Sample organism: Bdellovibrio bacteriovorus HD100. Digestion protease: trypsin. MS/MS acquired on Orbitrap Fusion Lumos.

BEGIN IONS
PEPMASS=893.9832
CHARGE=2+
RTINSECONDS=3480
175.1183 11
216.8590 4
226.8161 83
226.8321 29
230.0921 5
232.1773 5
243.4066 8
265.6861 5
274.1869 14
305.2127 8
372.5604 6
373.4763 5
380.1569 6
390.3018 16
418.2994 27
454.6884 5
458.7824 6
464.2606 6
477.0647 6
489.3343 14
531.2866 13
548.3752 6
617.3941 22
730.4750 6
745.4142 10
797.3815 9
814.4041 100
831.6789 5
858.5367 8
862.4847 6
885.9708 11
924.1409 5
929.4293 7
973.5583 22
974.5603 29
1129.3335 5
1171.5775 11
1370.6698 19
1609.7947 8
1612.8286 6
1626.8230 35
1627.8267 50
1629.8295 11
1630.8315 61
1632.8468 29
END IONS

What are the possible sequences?
(tmtpro)-LAQLQDGPEQEVR
P(correct): 99%
Lower-ranked matches: nothing close

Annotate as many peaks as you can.
y1 (175.12), y2 (274.19), intact tag (305.21), a1 (390.30), b1 (418.30), b2 (489.33), y4 (531.29), b3 (617.39), b4 (730.48), y7-NH3 (797.38), y7 (814.40), b5 (858.54), y8 (929.43), b6 (973.56)

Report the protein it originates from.
DNA polymerase III subunit delta' (holB, Q6MP27), residues 192 to 204.

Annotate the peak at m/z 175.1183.
The signal at m/z 175.1183 is annotated y1: the last residue (R), charge 1+.